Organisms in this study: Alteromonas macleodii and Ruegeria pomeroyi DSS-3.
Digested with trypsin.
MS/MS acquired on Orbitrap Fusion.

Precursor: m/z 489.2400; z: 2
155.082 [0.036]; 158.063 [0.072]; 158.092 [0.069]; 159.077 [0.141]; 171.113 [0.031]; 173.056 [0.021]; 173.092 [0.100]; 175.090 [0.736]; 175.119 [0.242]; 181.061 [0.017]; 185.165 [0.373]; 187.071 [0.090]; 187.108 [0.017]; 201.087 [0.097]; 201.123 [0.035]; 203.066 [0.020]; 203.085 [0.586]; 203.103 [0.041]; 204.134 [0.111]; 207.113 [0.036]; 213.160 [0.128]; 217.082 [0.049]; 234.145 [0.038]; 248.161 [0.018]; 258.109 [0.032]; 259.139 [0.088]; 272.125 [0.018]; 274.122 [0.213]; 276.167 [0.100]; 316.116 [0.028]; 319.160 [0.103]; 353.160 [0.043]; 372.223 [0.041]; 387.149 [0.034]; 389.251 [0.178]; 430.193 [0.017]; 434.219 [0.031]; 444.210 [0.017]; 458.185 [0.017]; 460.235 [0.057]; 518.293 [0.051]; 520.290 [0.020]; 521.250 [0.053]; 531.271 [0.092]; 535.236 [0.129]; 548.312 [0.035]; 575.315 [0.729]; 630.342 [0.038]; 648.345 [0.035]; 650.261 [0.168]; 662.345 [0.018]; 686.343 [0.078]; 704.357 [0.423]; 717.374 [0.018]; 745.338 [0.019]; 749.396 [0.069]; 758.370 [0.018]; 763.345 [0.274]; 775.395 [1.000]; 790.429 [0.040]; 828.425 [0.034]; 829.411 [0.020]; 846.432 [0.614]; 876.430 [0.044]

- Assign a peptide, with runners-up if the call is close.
  MAAEGEITR
Estimated confidence: 99%

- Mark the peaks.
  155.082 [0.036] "?"; 158.063 [0.072] "?"; 158.092 [0.069] "y1-NH3"; 159.077 [0.141] "int. EG-CO"; 171.113 [0.031] "?"; 173.056 [0.021] "?"; 173.092 [0.100] "int. AE-CO"; 175.090 [0.736] "a2"; 175.119 [0.242] "y1"; 181.061 [0.017] "?"; 185.165 [0.373] "?"; 187.071 [0.090] "int. EG"; 187.108 [0.017] "?"; 201.087 [0.097] "int. AE"; 201.123 [0.035] "?"; 203.066 [0.020] "?"; 203.085 [0.586] "b2"; 203.103 [0.041] "?"; 204.134 [0.111] "?"; 207.113 [0.036] "?"; 213.160 [0.128] "?"; 217.082 [0.049] "?"; 234.145 [0.038] "?"; 248.161 [0.018] "?"; 258.109 [0.032] "int. AEG"; 259.139 [0.088] "y2-NH3"; 272.125 [0.018] "int. AAE"; 274.122 [0.213] "b3"; 276.167 [0.100] "y2"; 316.116 [0.028] "int. EGE"; 319.160 [0.103] "?"; 353.160 [0.043] "?"; 372.223 [0.041] "y3-NH3"; 387.149 [0.034] "int. AEGE"; 389.251 [0.178] "y3"; 430.193 [0.017] "?"; 434.219 [0.031] "?"; 444.210 [0.017] "?"; 458.185 [0.017] "?"; 460.235 [0.057] "?"; 518.293 [0.051] "y4"; 520.290 [0.020] "?"; 521.250 [0.053] "?"; 531.271 [0.092] "?"; 535.236 [0.129] "?"; 548.312 [0.035] "?"; 575.315 [0.729] "y5"; 630.342 [0.038] "?"; 648.345 [0.035] "?"; 650.261 [0.168] "?"; 662.345 [0.018] "?"; 686.343 [0.078] "y6-H2O"; 704.357 [0.423] "y6"; 717.374 [0.018] "?"; 745.338 [0.019] "?"; 749.396 [0.069] "?"; 758.370 [0.018] "y7-NH3"; 763.345 [0.274] "?"; 775.395 [1.000] "y7"; 790.429 [0.040] "?"; 828.425 [0.034] "y8-H2O"; 829.411 [0.020] "y8-NH3"; 846.432 [0.614] "y8"; 876.430 [0.044] "?"
Probable co-eluting peptide: VIIDSEDGK, charge 2, m/z 488.25; its peaks: 204.134 -> y2; 213.160 -> b2; 319.160 -> y3; 535.236 -> y5; 650.261 -> y6; 763.345 -> y7; 876.430 -> y8